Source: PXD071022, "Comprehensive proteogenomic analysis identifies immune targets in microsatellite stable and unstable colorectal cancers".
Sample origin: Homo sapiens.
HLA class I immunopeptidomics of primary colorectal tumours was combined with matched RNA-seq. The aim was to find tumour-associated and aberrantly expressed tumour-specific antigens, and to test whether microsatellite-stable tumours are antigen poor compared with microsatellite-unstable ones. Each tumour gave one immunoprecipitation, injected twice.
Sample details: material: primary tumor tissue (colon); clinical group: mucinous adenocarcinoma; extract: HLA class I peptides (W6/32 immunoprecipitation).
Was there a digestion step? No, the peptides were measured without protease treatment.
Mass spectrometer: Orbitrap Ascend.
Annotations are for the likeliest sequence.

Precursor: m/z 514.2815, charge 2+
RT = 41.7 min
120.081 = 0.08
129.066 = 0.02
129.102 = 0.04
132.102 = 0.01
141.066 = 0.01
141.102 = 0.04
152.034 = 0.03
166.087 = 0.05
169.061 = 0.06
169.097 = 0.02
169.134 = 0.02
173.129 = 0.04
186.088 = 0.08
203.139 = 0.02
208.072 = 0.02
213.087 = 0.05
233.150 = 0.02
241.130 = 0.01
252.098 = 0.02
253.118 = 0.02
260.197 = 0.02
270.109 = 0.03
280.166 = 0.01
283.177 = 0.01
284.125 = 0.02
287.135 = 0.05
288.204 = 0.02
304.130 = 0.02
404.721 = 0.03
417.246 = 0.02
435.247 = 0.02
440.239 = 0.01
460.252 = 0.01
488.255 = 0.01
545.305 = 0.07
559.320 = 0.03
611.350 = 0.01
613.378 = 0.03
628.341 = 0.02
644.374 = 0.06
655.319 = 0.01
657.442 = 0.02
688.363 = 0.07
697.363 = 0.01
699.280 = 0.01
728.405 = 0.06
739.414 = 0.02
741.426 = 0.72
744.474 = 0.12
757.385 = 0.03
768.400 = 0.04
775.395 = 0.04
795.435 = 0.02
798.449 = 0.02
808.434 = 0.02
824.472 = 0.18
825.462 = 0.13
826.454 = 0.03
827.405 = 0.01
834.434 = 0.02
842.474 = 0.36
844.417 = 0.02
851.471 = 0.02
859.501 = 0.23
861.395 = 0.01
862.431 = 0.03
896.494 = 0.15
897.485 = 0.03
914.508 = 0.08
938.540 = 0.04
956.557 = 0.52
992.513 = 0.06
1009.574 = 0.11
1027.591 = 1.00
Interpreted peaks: y(1) 132.102, y(2) 288.204, y(3) 417.246, y(4) 545.305, y(5) 644.374, y(6) 741.426, y(7) 842.474, b(2) 186.088, b(3) 287.135, b(2)-NH3 169.061, b(3)-NH3 270.109
Candidate peptides:
  GQTPVQERL | 0.99
Mods: none
Elemental formula: C43H74N14O15
Precursor error: +2.6 ppm
Share of listed intensity explained: 27%
Taxon: Homo sapiens
Likely co-fragmented peptide: APDSQRLKL/2 at m/z 514.30, with b(2) 169.097, y(2) 260.197, b(3) 284.125, b(6) 655.319, y(5) 657.442, y(6) 744.474, b(7) 768.400, y(7) 859.501, b(8) 896.494, y(8) 956.557